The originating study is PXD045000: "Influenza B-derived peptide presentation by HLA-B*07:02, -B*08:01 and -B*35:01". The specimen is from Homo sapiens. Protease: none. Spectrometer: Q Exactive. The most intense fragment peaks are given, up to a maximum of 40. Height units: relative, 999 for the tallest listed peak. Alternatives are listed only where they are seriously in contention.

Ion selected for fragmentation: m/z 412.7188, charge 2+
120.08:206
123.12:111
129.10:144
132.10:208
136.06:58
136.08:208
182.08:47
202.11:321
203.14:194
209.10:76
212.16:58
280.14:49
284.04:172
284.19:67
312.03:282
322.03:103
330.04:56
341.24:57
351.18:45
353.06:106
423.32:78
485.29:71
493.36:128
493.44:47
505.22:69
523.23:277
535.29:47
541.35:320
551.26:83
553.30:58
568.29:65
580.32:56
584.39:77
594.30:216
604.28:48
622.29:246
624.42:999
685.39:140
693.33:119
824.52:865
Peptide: HAAADGVAL (0.99)
PTMs: none; Chemical formula: C35H57N11O12; Monoisotopic mass: 823.4188 Da; Mass error: +5.1 ppm; Share of listed intensity explained: 24%; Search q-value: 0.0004; From protein: Zinc transporter ZIP9 (SLC39A9, Q9NUM3); Protein's organism: Homo sapiens; Precursor neutral mass: 823.423 Da; Order taken from the database: H1-A2, D5-G6
Fragment ions:
120.08:206 = ?
123.12:111 = ?
129.10:144 = ?
132.10:208 = y1
136.06:58 = ?
136.08:208 = ?
182.08:47 = ?
202.11:321 = ?
203.14:194 = y2
209.10:76 = b2
212.16:58 = ?
280.14:49 = b3
284.04:172 = ?
284.19:67 = ?
312.03:282 = ?
322.03:103 = ?
330.04:56 = ?
341.24:57 = ?
351.18:45 = b4
353.06:106 = ?
423.32:78 = ?
485.29:71 = ?
493.36:128 = ?
493.44:47 = ?
505.22:69 = b6-H2O
523.23:277 = b6
535.29:47 = ?
541.35:320 = ?
551.26:83 = ?
553.30:58 = ?
568.29:65 = ?
580.32:56 = ?
584.39:77 = ?
594.30:216 = a7
604.28:48 = b7-H2O
622.29:246 = b7
624.42:999 = ?
685.39:140 = ?
693.33:119 = b8
824.52:865 = ?